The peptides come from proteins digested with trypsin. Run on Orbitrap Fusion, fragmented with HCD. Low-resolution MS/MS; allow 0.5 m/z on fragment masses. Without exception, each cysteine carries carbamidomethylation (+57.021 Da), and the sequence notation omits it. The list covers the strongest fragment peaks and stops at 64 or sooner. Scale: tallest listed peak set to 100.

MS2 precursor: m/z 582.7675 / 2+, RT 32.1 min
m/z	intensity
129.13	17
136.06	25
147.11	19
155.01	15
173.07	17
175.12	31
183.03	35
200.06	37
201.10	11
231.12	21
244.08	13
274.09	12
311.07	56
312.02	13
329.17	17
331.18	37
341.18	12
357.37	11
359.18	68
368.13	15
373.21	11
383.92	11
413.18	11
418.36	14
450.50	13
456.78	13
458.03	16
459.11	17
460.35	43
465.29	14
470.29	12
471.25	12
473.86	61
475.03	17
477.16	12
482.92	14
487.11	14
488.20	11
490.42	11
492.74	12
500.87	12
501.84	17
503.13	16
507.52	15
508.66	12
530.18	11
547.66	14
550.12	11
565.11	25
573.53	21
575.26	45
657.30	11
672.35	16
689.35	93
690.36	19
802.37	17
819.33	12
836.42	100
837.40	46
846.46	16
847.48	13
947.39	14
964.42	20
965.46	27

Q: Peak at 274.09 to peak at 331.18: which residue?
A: Observed 57.09, residue mass 57.02, matched to glycine (G).

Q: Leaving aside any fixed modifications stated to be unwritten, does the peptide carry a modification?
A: Nope.

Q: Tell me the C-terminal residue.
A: Arginine, i.e. R.

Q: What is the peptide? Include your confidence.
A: {"EAQFNDEGVR": 0.99}

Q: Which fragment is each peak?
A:
* 836.42 = y7
* 689.35 = y6
* 311.07 = b3-H2O
* 837.40 = y7 13C
* 575.26 = y5
* 460.35 = y4
* 331.18 = y3
* 183.03 = b2-H2O
* 175.12 = y1
* 964.42 = y8
* 690.36 = y6 13C
* 329.17 = b3
* 173.07 = a2
* 459.11 = b4-NH3
* 672.35 = y6-NH3
* 482.92 = y8++
* 947.39 = y8-NH3
* 274.09 = y2
* 819.33 = y7-NH3
* 201.10 = b2

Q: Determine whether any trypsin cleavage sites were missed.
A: The peptide contains none.